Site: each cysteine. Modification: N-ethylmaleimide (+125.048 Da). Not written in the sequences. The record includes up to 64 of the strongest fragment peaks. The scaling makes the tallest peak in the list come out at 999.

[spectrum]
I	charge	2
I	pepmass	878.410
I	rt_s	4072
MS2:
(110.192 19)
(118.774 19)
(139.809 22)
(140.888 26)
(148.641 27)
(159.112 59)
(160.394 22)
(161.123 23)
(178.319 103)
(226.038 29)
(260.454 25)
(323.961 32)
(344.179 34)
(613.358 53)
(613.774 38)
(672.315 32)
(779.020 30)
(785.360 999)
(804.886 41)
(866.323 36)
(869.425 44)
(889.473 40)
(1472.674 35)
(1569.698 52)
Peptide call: SVPEDDSHFELRPVE, probability 99%
Theoretical neutral mass: 1754.8111 Da
Share of listed intensity explained: 73%
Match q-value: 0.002
Cleavage: one end was not made by the enzyme
Residues whose order the peaks leave open: S1-V2, D5-H8, F9-E10, L11-R12, P13-V14
Ions assigned:
344.179,y3 +PVE
613.358,y5 +LR
889.473,y7 +FE
672.315,y11++
1472.674,y12 +E
1569.698,y13 +P
785.360,y13++
804.886,b14++
159.112,a2

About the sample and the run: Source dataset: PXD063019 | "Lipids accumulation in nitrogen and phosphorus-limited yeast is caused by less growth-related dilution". Species in the dataset: Yarrowia lipolytica and Rhodotorula toruloides. The sample: strain: IFO0880; material: cells; method: label-free data-dependent acquisition, Orbitrap Fusion Lumos. The peptides result from digestion with trypsin. The technique used to fragment the peptides was HCD.